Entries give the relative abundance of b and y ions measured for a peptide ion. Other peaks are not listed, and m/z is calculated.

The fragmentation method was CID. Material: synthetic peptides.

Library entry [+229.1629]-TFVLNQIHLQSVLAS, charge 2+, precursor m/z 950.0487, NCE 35
478.286:2.0 [b2] 577.355:6.0 [b3] 591.845:22.0 [b8++]
604.330:1.0 [y6] 648.387:20.0 [b9++] 690.439:4.0 [b4]
711.409:1.0 [y13++] 712.417:56.0 [b10++] 755.933:22.0 [b11++]
784.943:2.0 [y14++] 804.482:3.0 [b5] 805.467:34.0 [b12++]
854.473:7.0 [y8] 862.009:100.0 [b13++] 897.527:70.0 [b14++]
932.540:9.0 [b6] 1045.624:23.0 [b7] 1182.683:11.0 [b8]
1209.659:1.0 [y11] 1295.767:8.0 [b9] 1322.743:1.0 [y12]
1423.826:2.0 [b10]

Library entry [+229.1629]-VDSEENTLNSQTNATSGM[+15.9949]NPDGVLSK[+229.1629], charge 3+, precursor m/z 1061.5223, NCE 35
329.239:5.0 [b1] 376.276:23.0 [y1] 444.266:4.0 [b2]
463.308:43.0 [y2] 472.784:14.0 [y7++] 529.806:6.0 [y8++]
531.298:3.0 [b3] 576.392:59.0 [y3] 603.323:5.0 [y9++]
631.834:13.0 [y10++] 660.340:8.0 [b4] 675.460:29.0 [y4]
725.874:27.0 [y12++] 732.482:37.0 [y5] 761.393:13.0 [y13++]
789.383:15.0 [b5] 818.414:20.0 [y14++] 847.509:14.0 [y6]
868.938:31.0 [y15++] 903.426:17.0 [b6] 932.967:10.0 [y16++]
944.561:100.0 [y7] 976.483:23.0 [y17++] 1004.473:20.0 [b7]
1033.505:38.0 [y18++] 1090.047:8.0 [y19++] 1117.557:72.0 [b8]
1140.571:12.0 [y20++] 1197.592:7.0 [y21++] 1205.640:11.0 [y9]
1231.600:48.0 [b9] 1262.113:4.0 [y22++] 1262.661:36.0 [y10]
1318.632:17.0 [b10] 1326.635:3.0 [y23++] 1349.693:31.0 [y11]
1370.151:1.0 [y24++] 1427.664:4.0 [y25++] 1446.691:25.0 [b11]
1450.741:15.0 [y12] 1521.778:7.0 [y13] 1547.739:18.0 [b12]
1635.821:6.0 [y14] 1661.782:13.0 [b13] 1732.819:17.0 [b14]
1736.869:2.0 [y15] 1833.866:19.0 [b15] 1920.898:8.0 [b16]

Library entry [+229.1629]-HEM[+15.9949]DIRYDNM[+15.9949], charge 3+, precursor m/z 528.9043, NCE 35
166.053:4.0 [y1] 248.639:2.0 [b2++] 280.096:3.0 [y2]
322.157:6.0 [b3++] 367.229:8.0 [b1] 379.671:12.0 [b4++]
414.189:1.0 [y6++] 436.213:5.0 [b5++] 496.272:11.0 [b2]
514.263:13.0 [b6++] 558.186:1.0 [y4] 595.795:4.0 [b7++]
609.742:1.0 [y9++] 653.308:19.0 [b8++] 710.330:100.0 [b9++]
714.288:6.0 [y5] 758.334:7.0 [b4] 827.372:2.0 [y6]
942.399:2.0 [y7]

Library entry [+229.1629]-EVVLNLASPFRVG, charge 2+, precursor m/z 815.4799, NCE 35
331.209:3.0 [y3] 359.213:8.0 [b1] 458.281:9.0 [b2]
557.350:11.0 [b3] 575.330:6.0 [y5] 662.362:6.0 [y6]
670.434:7.0 [b4] 728.430:22.0 [b11++] 733.399:6.0 [y7]
777.964:7.0 [b12++] 784.477:100.0 [b5] 846.483:3.0 [y8]
897.561:8.0 [b6] 960.526:9.0 [y9] 968.598:10.0 [b7]
1055.630:9.0 [b8] 1073.610:11.0 [y10] 1172.679:10.0 [y11]
1271.747:8.0 [y12]

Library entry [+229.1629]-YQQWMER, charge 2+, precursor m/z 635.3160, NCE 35
304.162:6.0 [y2] 375.174:4.0 [y5++] 393.234:36.0 [b1]
435.202:10.0 [y3] 521.292:37.0 [b2] 621.281:64.0 [y4]
649.351:69.0 [b3] 749.340:22.0 [y5] 835.430:83.0 [b4]
877.398:48.0 [y6] 966.471:73.0 [b5] 1095.513:100.0 [b6]

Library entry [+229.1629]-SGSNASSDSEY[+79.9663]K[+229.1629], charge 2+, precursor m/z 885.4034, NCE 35
317.202:5.0 [b1] 374.224:3.0 [b2] 376.276:14.0 [y1]
461.256:2.0 [b3] 519.223:3.0 [y6++] 575.299:11.0 [b4]
598.258:4.0 [y8++] 619.305:11.0 [y2] 646.336:10.0 [b5]
655.279:3.0 [y9++] 698.795:3.0 [y10++] 727.306:13.0 [y11++]
733.368:10.0 [b6] 748.348:3.0 [y3] 820.400:18.0 [b7]
835.380:100.0 [y4] 935.427:66.0 [b8] 950.407:4.0 [y5]
1022.459:2.0 [b9] 1037.439:9.0 [y6] 1124.471:9.0 [y7]
1151.501:7.0 [b10] 1195.508:6.0 [y8] 1309.551:5.0 [y9]
1394.531:4.0 [b11] 1396.583:2.0 [y10] 1453.604:3.0 [y11]

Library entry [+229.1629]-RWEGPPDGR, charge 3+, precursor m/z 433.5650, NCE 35
232.140:28.0 [y2] 351.200:4.0 [b3++] 379.711:2.0 [b4++]
444.220:2.0 [y4] 476.764:1.0 [b6++] 534.277:100.0 [b7++]
541.273:1.0 [y5] 562.788:1.0 [b8++] 572.351:3.0 [b2]
598.294:2.0 [y6]

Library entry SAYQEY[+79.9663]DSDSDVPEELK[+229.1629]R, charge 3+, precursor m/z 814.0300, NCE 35
322.140:2.1 [b3] 323.234:2.1 [y3++] 387.755:6.2 [y4++]
450.198:4.2 [b4] 452.277:2.1 [y5++] 500.803:100.0 [y6++]
550.337:37.5 [y7++] 579.241:8.3 [b5] 607.851:8.3 [y8++]
645.461:2.1 [y3] 651.367:27.1 [y9++] 708.880:20.8 [y10++]
752.396:45.8 [y11++] 774.503:12.5 [y4] 822.271:2.1 [b6]
931.425:93.7 [y13++] 937.298:6.2 [b7] 995.946:68.8 [y14++]
1000.599:6.2 [y6] 1024.330:2.1 [b8] 1059.975:2.1 [y15++]
1099.667:4.2 [y7] 1133.485:4.2 [b17++] 1139.356:6.2 [b9]
1141.507:10.4 [y16++] 1341.415:6.2 [b11] 1440.484:10.4 [b12]

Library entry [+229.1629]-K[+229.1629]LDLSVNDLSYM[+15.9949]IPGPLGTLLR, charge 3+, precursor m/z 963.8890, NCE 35
408.273:7.0 [b3++] 462.287:3.0 [y9++] 508.331:2.0 [b5++]
518.829:2.0 [y10++] 557.865:3.0 [b6++] 559.356:4.0 [y5]
587.428:1.0 [b1] 614.887:4.0 [b7++] 672.440:33.0 [y6]
673.879:3.0 [y12++] 728.942:18.0 [b9++] 769.493:2.0 [y7]
772.458:17.0 [b10++] 773.937:1.0 [y14++] 815.539:4.0 [b3]
826.515:5.0 [y8] 831.450:2.0 [y15++] 853.990:15.0 [b11++]
888.472:1.0 [y16++] 923.567:100.0 [y9] 927.508:41.0 [b12++]
928.623:40.0 [b4] 938.006:4.0 [y17++] 984.050:44.0 [b13++]
1015.655:2.0 [b5] 1032.576:2.0 [b14++] 1036.651:10.0 [y10]
1038.064:3.0 [y19++] 1061.087:2.0 [b15++] 1114.724:3.0 [b6]
1166.155:5.0 [b17++] 1183.687:8.0 [y11] 1228.767:1.0 [b7]
1301.732:1.0 [b20++] 1343.793:2.0 [b8] 1346.750:4.0 [y12]
1358.274:2.0 [b21++] 1433.782:7.0 [y13] 1456.878:3.0 [b9]
1543.910:2.0 [b10] 1546.866:4.0 [y14] 1706.973:1.0 [b11]
1854.008:1.0 [b12] 1967.092:2.0 [b13]

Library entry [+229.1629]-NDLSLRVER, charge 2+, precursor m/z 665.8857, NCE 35
344.213:7.3 [b1] 403.230:7.3 [y3] 436.769:12.2 [y7++]
459.240:100.0 [b2] 464.774:9.8 [b6++] 514.309:7.3 [b7++]
559.331:7.3 [y4] 572.324:7.3 [b3] 578.830:78.0 [b8++]
659.356:7.3 [b4] 759.447:4.9 [y6] 772.440:4.9 [b5]
872.531:63.4 [y7] 928.541:4.9 [b6] 987.558:7.3 [y8]
1027.610:4.9 [b7] 1156.652:73.2 [b8]

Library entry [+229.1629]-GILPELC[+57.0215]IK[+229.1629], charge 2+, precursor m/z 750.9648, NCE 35
287.192:13.0 [b1] 376.276:67.0 [y1] 381.741:1.0 [y4++]
400.276:50.0 [b2] 489.360:19.0 [y2] 494.789:4.0 [y6++]
513.360:69.0 [b3] 551.331:5.0 [y7++] 607.873:7.0 [y8++]
610.413:1.0 [b4] 649.390:20.0 [y3] 739.455:14.0 [b5]
762.474:15.0 [y4] 852.539:12.0 [b6] 891.517:6.0 [y5]
988.570:100.0 [y6] 1012.570:12.0 [b7] 1101.654:28.0 [y7]
1125.654:34.0 [b8] 1214.738:4.0 [y8]

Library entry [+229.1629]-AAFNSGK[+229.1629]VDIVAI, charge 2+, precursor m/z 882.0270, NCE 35
301.207:2.0 [b1] 372.244:2.0 [b2] 519.313:2.0 [b3]
567.837:5.0 [b7++] 617.371:7.0 [b8++] 633.356:2.0 [b4]
674.885:100.0 [b9++] 720.388:2.0 [b5] 731.927:39.0 [y12++]
780.961:64.0 [b11++] 816.480:29.0 [b12++] 1043.666:2.0 [y8]
1130.698:1.0 [y9] 1244.741:2.0 [y10] 1462.847:1.0 [y12]

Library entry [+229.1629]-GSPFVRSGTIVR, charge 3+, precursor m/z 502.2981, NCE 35
175.119:17.0 [y1] 274.187:2.0 [y2] 287.192:2.0 [b1]
374.224:10.0 [b2] 387.271:4.0 [y3] 437.261:21.0 [b6++]
444.275:4.0 [y8++] 471.276:3.0 [b3] 480.777:31.0 [b7++]
509.288:1.0 [b8++] 517.809:2.0 [y9++] 545.341:16.0 [y5]
559.811:19.0 [b9++] 609.851:3.0 [y11++] 616.353:89.0 [b10++]
618.345:37.0 [b4] 632.373:30.0 [y6] 665.888:100.0 [b11++]
717.413:7.0 [b5] 1231.700:2.0 [b10]